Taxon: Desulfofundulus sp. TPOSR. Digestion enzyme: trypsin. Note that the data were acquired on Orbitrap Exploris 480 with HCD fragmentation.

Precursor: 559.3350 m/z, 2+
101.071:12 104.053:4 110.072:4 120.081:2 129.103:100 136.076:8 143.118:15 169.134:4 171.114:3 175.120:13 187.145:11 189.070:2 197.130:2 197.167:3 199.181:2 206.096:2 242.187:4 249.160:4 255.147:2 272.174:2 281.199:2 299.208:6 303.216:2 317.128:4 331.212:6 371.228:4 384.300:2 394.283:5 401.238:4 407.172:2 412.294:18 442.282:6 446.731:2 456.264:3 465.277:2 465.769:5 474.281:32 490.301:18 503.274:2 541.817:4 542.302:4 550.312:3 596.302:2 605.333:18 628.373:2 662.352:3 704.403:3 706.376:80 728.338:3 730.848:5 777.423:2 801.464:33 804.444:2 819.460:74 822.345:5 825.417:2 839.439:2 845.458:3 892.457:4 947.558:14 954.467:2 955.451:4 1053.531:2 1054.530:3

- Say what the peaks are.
  143.12 a2
171.11 b2
175.12 y1
242.19 internal-LK
281.20 b3-18
299.21 b3
384.30 a4
394.28 b4-18
412.29 b4
465.28 y8-18^2
465.77 y8-17^2
474.28 y8^2
490.30 y4
605.33 y5
628.37 b6
706.38 y6
819.46 y7
947.56 y8

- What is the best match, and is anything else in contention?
  GLKITDTTLR (0.99)

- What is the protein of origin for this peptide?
  Oxaloacetate decarboxylase, alpha subunit (SAMN02745219_01775, A0A1M6GL86, Desulfofundulus thermosubterraneus), residues 2 to 11.

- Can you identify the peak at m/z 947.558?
  That's y8 at m/z 947.558, in other words the last 8 residues (KITDTTLR), charge 1+.

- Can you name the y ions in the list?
  y1, y4, y5, y6, y7 and y8.